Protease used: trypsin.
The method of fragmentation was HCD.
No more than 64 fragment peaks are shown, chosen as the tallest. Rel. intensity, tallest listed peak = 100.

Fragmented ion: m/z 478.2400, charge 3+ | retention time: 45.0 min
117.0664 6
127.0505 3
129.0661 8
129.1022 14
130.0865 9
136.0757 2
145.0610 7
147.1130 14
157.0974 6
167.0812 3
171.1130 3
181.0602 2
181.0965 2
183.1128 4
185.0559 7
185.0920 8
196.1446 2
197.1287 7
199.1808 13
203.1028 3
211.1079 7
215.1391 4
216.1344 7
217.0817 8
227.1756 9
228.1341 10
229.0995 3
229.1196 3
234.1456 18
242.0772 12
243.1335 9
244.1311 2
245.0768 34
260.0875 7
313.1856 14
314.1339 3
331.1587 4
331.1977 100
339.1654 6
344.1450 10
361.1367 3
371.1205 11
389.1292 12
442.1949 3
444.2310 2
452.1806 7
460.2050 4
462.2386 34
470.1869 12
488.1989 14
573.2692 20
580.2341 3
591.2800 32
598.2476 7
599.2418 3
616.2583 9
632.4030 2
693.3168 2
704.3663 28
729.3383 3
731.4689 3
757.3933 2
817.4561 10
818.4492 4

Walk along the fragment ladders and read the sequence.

Converting the precursor at m/z 478.2400 (3+) to neutral mass gives 1431.698 Da.

y series read C-terminus first; origin at water plus a proton (19.018):
y1 147.1130: +128.0952 = K
y2 234.1456: +87.0326 = S
y3 331.1977: +97.0521 = P
y4 462.2386: +131.0409 = M
y5 591.2800: +129.0414 = E
y6 704.3663: +113.0863 = L/I
y7 817.4561: +113.0898 = L/I
From the final y ion to the whole peptide (MH+): 615.25 = an unassigned stretch

b series read N-terminus first; origin at a proton (1.007):
b2 145.0610: +144.0537 = perhaps G + S (order unknown)
b3 260.0875: +115.0265 = D
b4 389.1292: +129.0417 = E
b5 488.1989: +99.0697 = V
b6 616.2583: +128.0594 = Q
b7 729.3383: +113.0800 = L/I

What the steps support is <gap 144.0537>DEVQLLEMPSK; they leave the rest open. Read L as L or I.

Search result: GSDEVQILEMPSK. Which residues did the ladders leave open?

GS accounts for the 144.0537 gap (calc. 144.053).
The whole peptide comes to 1431.692 Da, against 1431.698 measured.

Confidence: 0.99
Peak annotations:
147.1130  y1
234.1456  y2
331.1977  y3
462.2386  y4
591.2800  y5
704.3663  y6
817.4561  y7
145.0610  b2
260.0875  b3
389.1292  b4
488.1989  b5
616.2583  b6
729.3383  b7
129.1022  y1-18
130.0865  y1-17
216.1344  y2-18
313.1856  y3-18
157.0974  y3-18^2+
444.2310  y4-18
573.2692  y5-18
127.0505  b2-18
242.0772  b3-18
371.1205  b4-18
470.1869  b5-18
598.2476  b6-18
117.0664  a2
361.1367  a4
460.2050  a5
167.0812  int PS-18
185.0920  int PS
199.1808  int IL-28
211.1079  int EV-18
215.1391  int LE-28
217.0817  int DE-28
227.1756  int IL
228.1341  int VQ
229.0995  int MP
229.1196  int EV
243.1335  int LE
245.0768  int DE
344.1450  int DEV